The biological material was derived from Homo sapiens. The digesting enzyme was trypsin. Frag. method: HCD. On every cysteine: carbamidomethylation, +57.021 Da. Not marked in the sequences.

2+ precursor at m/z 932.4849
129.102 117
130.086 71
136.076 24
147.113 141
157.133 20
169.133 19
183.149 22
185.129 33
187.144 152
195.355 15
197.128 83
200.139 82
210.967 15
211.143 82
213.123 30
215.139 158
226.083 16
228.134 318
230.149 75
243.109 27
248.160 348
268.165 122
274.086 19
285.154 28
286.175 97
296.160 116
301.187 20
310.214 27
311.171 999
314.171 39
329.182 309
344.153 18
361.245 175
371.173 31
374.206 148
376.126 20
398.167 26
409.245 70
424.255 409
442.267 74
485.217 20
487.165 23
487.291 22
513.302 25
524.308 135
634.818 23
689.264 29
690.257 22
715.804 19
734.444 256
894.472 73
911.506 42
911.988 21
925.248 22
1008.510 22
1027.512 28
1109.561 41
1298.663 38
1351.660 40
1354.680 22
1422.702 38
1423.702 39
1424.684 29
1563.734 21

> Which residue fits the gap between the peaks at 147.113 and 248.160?
Observed difference: 101.047. Matching residue: threonine (T). Residue mass: 101.048.

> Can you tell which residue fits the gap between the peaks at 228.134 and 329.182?
The gap is 101.048, which matches threonine (T), residue mass 101.048.

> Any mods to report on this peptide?
Yes. What should be reported: carbamylation on the N-terminus.

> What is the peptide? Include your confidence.
[+43.0058]-AITIANQTNCPLYITK
Probability: 99%
Competing matches: none

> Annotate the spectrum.
311.17 (b3-H2O), 424.26 (b4-H2O), 248.16 (y2), 228.13 (b2), 329.18 (b3), 734.44 (y6), 361.25 (y3), 215.14 (int. IT), 187.14 (int. IT-CO), 374.21 (int. PLY), 147.11 (y1), 524.31 (y4), 268.17 (int. TIA-H2O), 129.10 (y1-H2O), 286.18 (int. TIA), 197.13 (int. IT-H2O), 200.14 (a2), 211.14 (int. PL), 230.15 (y2-H2O), 442.27 (b4), 894.47 (y7), 130.09 (y1-NH3), 1109.56 (y9), 1351.66 (y11), 1423.70 (y12 13C), 1422.70 (y12), 185.13 (int. IA), 371.17 (int. CPL), 243.11 (int. NQ), 513.30 (b5), 136.08 (imm. Y), 1008.51 (y8), 487.29 (int. PLYI), 183.15 (int. PL-CO), 157.13 (int. IA-CO), 301.19 (a3), 485.22 (int. NCPL), 376.13 (int. TNC), 344.15 (int. NQT)